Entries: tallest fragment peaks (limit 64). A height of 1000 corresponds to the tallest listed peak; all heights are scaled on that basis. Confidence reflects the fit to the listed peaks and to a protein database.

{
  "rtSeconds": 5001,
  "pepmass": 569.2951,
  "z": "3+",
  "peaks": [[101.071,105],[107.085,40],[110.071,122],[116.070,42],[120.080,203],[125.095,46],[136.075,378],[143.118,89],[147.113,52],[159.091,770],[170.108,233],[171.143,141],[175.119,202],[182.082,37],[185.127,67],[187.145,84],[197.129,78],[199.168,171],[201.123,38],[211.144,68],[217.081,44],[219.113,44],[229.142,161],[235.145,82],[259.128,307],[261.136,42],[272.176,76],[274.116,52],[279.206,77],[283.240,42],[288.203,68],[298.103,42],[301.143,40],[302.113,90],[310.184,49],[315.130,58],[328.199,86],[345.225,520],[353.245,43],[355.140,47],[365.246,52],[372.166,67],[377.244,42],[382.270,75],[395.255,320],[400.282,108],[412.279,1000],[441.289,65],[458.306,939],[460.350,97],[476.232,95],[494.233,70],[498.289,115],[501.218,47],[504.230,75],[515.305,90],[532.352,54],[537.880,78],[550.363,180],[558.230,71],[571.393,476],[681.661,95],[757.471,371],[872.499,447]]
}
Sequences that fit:
1) WGQEGYIDWLIGLR (firm, 98%)
PTMs: none | Calculated mass: 1704.8624 Da | Bonds covered: 9 of 13 | Measured neutral mass: 1704.863 Da | Order taken from the database: W1-Q3, E4-G5, Y6-I7
Ions assigned: 458.306 -> y4, 159.091 -> imm(W), 345.225 -> y3, 571.393 -> y5, 872.499 -> y7, 136.075 -> imm(Y), 757.471 -> y6, 175.119 -> y1, 101.071 -> imm(Q), 302.113 -> internal DW, 328.199 -> y3-NH3, 558.230 -> b5, 288.203 -> y2, 372.166 -> b3, 315.130 -> internal GQE, 274.116 -> internal DW-CO, 355.140 -> b3-NH3

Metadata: Proteins were digested with trypsin.